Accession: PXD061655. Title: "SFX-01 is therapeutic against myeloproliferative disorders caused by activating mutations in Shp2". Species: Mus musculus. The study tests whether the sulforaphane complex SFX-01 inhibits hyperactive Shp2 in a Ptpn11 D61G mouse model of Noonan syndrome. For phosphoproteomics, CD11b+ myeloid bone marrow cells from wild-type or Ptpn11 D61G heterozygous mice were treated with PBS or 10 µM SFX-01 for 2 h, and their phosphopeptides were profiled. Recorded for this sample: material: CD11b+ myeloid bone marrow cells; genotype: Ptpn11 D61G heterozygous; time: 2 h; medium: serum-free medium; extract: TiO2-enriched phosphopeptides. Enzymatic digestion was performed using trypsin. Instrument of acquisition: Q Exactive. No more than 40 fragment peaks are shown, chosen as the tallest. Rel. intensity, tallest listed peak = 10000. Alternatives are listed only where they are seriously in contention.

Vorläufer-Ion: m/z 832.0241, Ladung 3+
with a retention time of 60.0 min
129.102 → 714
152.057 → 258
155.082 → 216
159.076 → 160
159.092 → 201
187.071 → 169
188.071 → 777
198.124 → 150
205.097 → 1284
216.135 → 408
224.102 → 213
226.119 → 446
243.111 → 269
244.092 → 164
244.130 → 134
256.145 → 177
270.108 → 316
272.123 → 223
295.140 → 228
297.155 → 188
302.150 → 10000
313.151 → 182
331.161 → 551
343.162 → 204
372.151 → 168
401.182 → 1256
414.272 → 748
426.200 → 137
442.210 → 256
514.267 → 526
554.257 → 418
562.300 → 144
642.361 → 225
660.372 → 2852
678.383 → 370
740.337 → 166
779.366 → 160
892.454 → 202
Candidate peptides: {"SKDPGS[Phospho]PQLNQEAMADGVEGTPW": "probable, 85%"}
Modifications: phosphorylation on S6
Molecular formula: C102H157N28O41PS
Monoisotopic mass: 2493.0519 Da
Precursor error: -0.6 ppm
Intensity explained: 64%
Bond coverage: 4 of 22
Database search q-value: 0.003
From protein: CapZ-interacting protein (Rcsd1, Q3UZA1)
Protein positions: 211-233
Species: Mus musculus
Measured neutral mass: 2493.050 Da
Residues whose order the peaks leave open: S1-K2, P4-T21
Fragment annotation:
PG internal	155.08
GT internal	159.08
imm. W	159.09
AD internal	187.07
b2-18	198.12
y1	205.10
b2	216.14
PQ internal	226.12
NQ internal	243.11
ADG internal	244.09
KD internal	244.13
DPG internal	270.11
DGV internal	272.12
y2	302.15
b3-18	313.15
b3	331.16
ADGV internal	343.16
NQE internal	372.15
y4-18	442.21
b6-98	554.26
b8-98	779.37
b9-98	892.45